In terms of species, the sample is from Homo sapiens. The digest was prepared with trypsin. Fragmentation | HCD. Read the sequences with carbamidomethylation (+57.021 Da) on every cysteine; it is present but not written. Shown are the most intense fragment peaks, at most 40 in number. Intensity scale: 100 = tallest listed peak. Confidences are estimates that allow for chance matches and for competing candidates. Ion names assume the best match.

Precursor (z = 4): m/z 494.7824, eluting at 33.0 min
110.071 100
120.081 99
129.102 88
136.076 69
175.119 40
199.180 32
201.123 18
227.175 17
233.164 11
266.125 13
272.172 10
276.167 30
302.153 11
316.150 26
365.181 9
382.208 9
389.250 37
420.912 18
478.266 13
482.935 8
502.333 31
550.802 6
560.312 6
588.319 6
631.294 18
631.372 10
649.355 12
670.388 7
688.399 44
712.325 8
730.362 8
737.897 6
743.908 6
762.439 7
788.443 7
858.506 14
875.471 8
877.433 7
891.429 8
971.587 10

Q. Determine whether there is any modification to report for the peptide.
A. No, none.

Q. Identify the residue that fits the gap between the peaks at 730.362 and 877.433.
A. Taking the difference yields 147.071, in agreement with phenylalanine (F), residue mass 147.068.

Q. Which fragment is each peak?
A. 110.071 is Imm-H, 120.081 is Imm-F, 175.119 is y1, 199.180 is internal LI-CO, 227.175 is internal LI, 266.125 is b2, 276.167 is y2, 316.150 is b5^2+, 389.250 is y3, 502.333 is y4, 550.802 is b9-H2O^2+, 588.319 is b10^2+, 631.294 is b5, 631.372 is y5, 670.388 is y6-H2O, 688.399 is y6, 730.362 is b6, 737.897 is b13^2+, 858.506 is y8, 877.433 is b7, 971.587 is y9

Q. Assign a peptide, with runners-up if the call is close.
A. HQLDHVFKIGIGELITR
Probability: 99%
Runners-up: none close

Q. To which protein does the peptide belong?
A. Clustered mitochondria protein homolog (CLUH, O75153), residues 803 to 819.

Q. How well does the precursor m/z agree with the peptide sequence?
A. By calculation the m/z is 494.7824, which means an error of +0.1 ppm.

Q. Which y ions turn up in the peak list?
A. y1, y2, y3, y4, y5, y6, y8 and y9.